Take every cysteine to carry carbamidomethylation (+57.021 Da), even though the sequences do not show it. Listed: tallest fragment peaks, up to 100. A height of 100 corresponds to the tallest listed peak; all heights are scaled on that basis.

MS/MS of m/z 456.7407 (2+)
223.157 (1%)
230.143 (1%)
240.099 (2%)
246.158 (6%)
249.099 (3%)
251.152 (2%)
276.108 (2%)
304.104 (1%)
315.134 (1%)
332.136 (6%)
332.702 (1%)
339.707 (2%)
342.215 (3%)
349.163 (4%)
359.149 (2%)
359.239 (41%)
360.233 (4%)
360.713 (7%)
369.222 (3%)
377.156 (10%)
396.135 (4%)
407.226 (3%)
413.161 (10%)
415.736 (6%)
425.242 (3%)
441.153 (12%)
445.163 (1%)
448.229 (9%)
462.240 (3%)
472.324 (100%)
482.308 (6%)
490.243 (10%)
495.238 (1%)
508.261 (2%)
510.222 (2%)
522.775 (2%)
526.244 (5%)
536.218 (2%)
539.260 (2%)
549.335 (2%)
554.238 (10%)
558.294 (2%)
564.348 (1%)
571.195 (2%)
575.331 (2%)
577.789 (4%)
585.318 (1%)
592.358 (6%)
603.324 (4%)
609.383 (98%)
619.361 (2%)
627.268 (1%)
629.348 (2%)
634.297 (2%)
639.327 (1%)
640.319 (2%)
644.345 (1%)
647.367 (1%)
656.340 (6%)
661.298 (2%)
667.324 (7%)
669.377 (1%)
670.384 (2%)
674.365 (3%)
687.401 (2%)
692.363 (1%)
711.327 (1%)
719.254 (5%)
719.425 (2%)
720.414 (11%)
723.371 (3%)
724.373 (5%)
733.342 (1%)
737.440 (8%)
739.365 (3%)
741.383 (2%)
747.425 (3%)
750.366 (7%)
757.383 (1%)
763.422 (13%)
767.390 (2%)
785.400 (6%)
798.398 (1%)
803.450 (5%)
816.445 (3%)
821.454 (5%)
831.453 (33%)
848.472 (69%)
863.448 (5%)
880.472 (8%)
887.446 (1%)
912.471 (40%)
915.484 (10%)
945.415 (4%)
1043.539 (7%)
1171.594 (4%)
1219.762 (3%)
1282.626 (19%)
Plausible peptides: {"(fo)-M(ox)QHLIAR": "strong, 90%"}
Modified residues: formylation on the N-terminus and oxidation on M1 | Share of listed intensity explained: 55% | Backbone bonds with an ion: 5 of 6 | Protein match: Pyruvate kinase PKM (Pkm, P52480) | Protein positions: 377-383 | Taxon: Mus musculus | Neutral mass: 911.467 Da
Identified fragments: 223.157 = internal HL-CO | 240.099 = b2-CH4SO | 246.158 = y2 | 251.152 = internal HL | 342.215 = y3-NH3 | 359.239 = y3 | 360.713 = y6-NH3 2+ | 369.222 = y6 2+ | 377.156 = b3-CH4SO | 413.161 = a3 | 441.153 = b3 | 448.229 = p-NH3 2+ | 472.324 = y4 | 490.243 = b4-CH4SO | 526.244 = a4 | 554.238 = b4 | 592.358 = y5-NH3 | 603.324 = b5-CH4SO | 609.383 = y5 | 639.327 = a5 | 667.324 = b5 | 674.365 = b6-CH4SO | 720.414 = y6-NH3 | 737.440 = y6 | 912.471 = p

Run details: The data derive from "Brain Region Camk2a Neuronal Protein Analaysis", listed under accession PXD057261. The sample was prepared from Mus musculus. Recorded for this sample: extract: BONCAT-labelled protein enrichment (DBCO beads). Protease for the digest: trypsin. Analysis was carried out on timsTOF Pro.